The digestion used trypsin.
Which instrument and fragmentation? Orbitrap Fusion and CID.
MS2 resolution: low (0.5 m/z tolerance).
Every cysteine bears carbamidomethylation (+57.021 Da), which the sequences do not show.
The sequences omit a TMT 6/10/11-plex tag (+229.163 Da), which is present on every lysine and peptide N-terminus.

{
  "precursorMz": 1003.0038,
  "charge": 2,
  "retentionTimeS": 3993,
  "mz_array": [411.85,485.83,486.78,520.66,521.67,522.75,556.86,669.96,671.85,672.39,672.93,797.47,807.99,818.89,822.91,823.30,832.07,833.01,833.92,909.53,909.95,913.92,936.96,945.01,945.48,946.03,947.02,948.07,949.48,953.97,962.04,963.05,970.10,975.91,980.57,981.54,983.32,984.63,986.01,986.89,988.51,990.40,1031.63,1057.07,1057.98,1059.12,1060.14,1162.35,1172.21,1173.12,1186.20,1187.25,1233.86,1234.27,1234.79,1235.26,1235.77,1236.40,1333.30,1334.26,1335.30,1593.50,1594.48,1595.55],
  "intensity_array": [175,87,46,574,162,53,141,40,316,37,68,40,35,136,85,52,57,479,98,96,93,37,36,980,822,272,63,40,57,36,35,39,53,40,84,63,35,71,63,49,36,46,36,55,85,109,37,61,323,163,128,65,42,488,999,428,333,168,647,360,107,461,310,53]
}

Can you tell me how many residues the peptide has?
Peptide length = 15 residues.

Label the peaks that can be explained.
- y4, 411.85
- y6 +PY, 671.85
- y10, 1172.21
- y11 +Y, 1335.30
- b2 +QQ, 485.83
- b4 +PS, 669.96
- b5 +Y, 833.01
- b8 +PQQ, 1186.20
- b9 +F, 1333.30
- b11 +PY, 1593.50
- y5-H2O, 556.86
- b5 isotope, 833.92
- y10 isotope, 1173.12
- b8 isotope, 1187.25
- b9 isotope, 1334.26
- b11 isotope, 1594.48

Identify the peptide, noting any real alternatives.
QQPSYPQQFPYPQAP
Conf.: 0.99

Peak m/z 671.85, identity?
Peak at m/z 671.85, assigned y6: the last 6 residues (PYPQAP), charge 1+.

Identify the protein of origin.
Lysyl oxidase homolog 1 (LOXL1, Q08397), residues 169 to 183.

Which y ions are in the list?
y4, y6, y10 and y11.

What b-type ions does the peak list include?
b2, b4, b5, b8, b9 and b11.